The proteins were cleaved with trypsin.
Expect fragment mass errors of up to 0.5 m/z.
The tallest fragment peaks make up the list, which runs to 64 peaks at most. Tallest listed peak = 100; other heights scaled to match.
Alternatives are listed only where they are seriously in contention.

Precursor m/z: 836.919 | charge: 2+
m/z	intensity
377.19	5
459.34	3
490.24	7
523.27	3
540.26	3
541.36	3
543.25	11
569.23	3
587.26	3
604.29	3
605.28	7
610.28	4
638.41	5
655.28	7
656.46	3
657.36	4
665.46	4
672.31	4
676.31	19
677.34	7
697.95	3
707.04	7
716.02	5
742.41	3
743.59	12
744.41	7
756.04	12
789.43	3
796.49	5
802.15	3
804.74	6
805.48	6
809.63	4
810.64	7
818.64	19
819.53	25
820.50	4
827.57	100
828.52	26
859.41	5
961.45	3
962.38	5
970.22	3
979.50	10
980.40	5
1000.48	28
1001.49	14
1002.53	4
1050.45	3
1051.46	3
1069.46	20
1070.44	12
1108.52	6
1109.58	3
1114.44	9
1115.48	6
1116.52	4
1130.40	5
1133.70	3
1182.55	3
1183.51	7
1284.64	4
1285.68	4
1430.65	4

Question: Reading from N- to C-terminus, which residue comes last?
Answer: R = arginine.

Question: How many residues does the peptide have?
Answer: It has 16 residues.

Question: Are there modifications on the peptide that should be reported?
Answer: Yes. What should be reported: oxidation on M1.

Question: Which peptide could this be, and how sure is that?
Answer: M(ox)LGATNPLDSNPGTIR (prob. 0.98)

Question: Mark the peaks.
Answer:
m/z 490.24: b5
m/z 543.25: y5
m/z 587.26: b6-NH3
m/z 604.29: b6
m/z 657.36: y6
m/z 827.57: parent-H2O 2+
m/z 859.41: y8
m/z 1051.46: y10-H2O
m/z 1069.46: y10
m/z 1070.44: y10 13C
m/z 1130.40: b11
m/z 1183.51: y11

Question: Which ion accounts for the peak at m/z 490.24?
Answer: The ion at m/z 490.24 is b5, corresponding to the first 5 residues (MLGAT), charge 1+.

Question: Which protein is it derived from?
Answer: Nucleoside diphosphate kinase (CGI_10021159, K1RHA5), residues 91 to 106; it is shared, with other genes numbering 1.

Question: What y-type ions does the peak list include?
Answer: y5, y6, y8, y10 and y11.

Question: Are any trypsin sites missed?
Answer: None were missed.